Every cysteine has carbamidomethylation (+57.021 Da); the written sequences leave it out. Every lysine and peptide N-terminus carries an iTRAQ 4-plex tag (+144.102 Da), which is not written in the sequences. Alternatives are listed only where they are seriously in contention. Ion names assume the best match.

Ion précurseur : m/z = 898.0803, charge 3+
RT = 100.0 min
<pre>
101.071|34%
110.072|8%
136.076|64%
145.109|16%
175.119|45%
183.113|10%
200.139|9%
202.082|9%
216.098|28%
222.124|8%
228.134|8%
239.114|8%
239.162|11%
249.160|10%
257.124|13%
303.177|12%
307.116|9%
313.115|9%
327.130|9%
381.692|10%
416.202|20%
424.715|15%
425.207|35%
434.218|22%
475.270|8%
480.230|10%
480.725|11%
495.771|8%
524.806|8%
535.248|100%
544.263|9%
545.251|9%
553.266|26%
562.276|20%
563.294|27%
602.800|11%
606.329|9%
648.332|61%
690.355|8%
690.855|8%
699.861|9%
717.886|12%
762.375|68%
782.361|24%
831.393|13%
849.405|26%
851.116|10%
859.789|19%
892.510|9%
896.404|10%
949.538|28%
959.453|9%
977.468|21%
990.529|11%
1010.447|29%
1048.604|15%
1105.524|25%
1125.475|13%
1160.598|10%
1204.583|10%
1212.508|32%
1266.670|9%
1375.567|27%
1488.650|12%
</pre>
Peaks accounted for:
175.119 → y1
303.177 → y2
434.218 → y3
562.276 → y4
782.361 → y6
896.404 → y7
1010.447 → y8
1125.475 → y9
1212.508 → y10
1375.567 → y11
1488.650 → y12
535.248 → b4
648.332 → b5
762.375 → b6
849.405 → b7
977.468 → b8
1105.524 → b9
1204.583 → b10
544.263 → y4-H2O
545.251 → y4-NH3
831.393 → b7-H2O
959.453 → b8-H2O
200.139 → internal LN-CO
202.082 → internal NS
216.098 → internal SQ
228.134 → internal LN
257.124 → internal QQ
101.071 → immonium Q
136.076 → immonium Y
145.109 → cleaved tag
Peptide: TSSDLNSQQVLYSDNNGYQMQR (high)
Mods: only the fixed ones; Formula: C108[13C]3H174N33[15N]O42S; Monoisotopic mass: 2691.2317 Da; Intensity explained: 64%; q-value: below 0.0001; Protein's organism: Mus musculus; Residues whose order the peaks leave open: T1-D4, G17-Y18

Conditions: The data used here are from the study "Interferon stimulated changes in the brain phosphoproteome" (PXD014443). The sample originates from Mus musculus. Urea/thiourea lysis, reduction/alkylation, trypsin digestion, 4-plex iTRAQ labelling, phosphopeptide enrichment into single, multi and non-phosphorylated pools, offline HILIC fractionation (10 fractions), DDA on Q Exactive Plus. The sample: material: primary astrocytes; extract: singly phosphorylated peptides; fraction: 2. Digest: trypsin.